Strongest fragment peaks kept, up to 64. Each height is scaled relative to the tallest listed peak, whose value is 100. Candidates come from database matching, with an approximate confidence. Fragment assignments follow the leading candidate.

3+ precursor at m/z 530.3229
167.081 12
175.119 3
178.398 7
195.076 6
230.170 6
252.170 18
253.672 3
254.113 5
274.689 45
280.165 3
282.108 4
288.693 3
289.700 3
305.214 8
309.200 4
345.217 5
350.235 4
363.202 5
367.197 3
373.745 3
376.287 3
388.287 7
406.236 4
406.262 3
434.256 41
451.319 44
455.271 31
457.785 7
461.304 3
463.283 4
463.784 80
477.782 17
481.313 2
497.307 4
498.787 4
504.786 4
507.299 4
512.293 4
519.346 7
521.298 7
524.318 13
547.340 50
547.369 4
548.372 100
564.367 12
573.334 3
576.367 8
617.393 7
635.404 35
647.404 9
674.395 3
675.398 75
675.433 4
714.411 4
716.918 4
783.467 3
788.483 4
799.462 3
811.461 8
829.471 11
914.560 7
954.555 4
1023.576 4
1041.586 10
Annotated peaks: y2^2+ (274.69) | tag ion (305.21) | y3-H2O^2+ (309.20) | y1 (451.32) | y6-NH3^2+ (455.27) | b2 (463.28) | y6^2+ (463.78) | y7-NH3^2+ (498.79) | y7^2+ (507.30) | precursor-H2O^3+ (524.32) | y2 (548.37) | b3 (576.37) | y3-H2O (617.39) | y3 (635.40) | b7 (954.56) | b8-H2O (1023.58) | b8 (1041.59)
ID: [+304.2071]-ASLSPPPSPK[+304.2071] (prob. 75%); alternatively something unlisted (prob. 25%)

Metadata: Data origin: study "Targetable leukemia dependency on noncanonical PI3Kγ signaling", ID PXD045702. Biological source: Homo sapiens. Conditions of this sample: extract: phosphopeptide enrichment (Fe-NTA). The sample was digested using trypsin. Run on Orbitrap Fusion Lumos, fragmented with HCD.